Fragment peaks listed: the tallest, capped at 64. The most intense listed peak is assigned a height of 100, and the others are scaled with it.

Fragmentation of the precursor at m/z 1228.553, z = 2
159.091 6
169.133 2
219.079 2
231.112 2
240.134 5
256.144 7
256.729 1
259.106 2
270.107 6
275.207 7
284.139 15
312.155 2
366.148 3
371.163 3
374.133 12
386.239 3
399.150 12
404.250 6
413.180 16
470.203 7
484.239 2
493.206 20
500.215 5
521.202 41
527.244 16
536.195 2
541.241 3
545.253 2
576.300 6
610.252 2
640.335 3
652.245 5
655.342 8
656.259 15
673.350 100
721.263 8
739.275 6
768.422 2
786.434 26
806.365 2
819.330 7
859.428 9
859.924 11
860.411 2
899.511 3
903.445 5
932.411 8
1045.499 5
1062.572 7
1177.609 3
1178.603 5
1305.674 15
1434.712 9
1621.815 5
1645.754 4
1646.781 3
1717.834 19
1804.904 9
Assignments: 275.207 y2, 404.250 y3, 576.300 y5, 673.350 y6, 786.434 y7, 899.511 y8, 1062.572 y9, 1177.609 y10, 1305.674 y12, 1434.712 y13, 1717.834 y15, 859.428 y15²⁺, 1804.904 y16, 259.106 b2, 374.133 b3, 521.202 b4, 652.245 b5, 739.275 b6, 386.239 y3-H2O, 655.342 y6-H2O, 768.422 y7-H2O, 721.263 b6-H2O, 231.112 a2, 493.206 a4, 219.079 MS internal, 256.144 PW-CO internal, 270.107 PGD internal, 284.139 PW internal, 366.148 FMS internal, 399.150 PGDE internal, 413.180 PWE internal, 470.203 PWEG internal, 500.215 SPWE internal, 527.244 PGDEK internal, 541.241 PWEGA internal, 159.091 W immonium, 859.924 y15²⁺ M+1
Peptide call: (-17.03)-QFDFMSPWEGADYILPGDEKK, probability 99%
Mods: cyclisation to pyroglutamate on the N-terminus; Formula: C114H158N24O35S; Calculated mass: 2455.1042 Da; Intensity explained: 84%; Bonds covered: 15 of 20; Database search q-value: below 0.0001; Source protein: NADH-quinone oxidoreductase subunit C (nuoC, Q5LPR5); Position in protein: 178-198; Organism: Ruegeria pomeroyi

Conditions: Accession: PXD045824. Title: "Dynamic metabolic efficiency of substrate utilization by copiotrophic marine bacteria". The study's record names Alteromonas macleodii and Ruegeria pomeroyi DSS-3. The peptides result from digestion with trypsin. Mass spectrometer used: Orbitrap Fusion.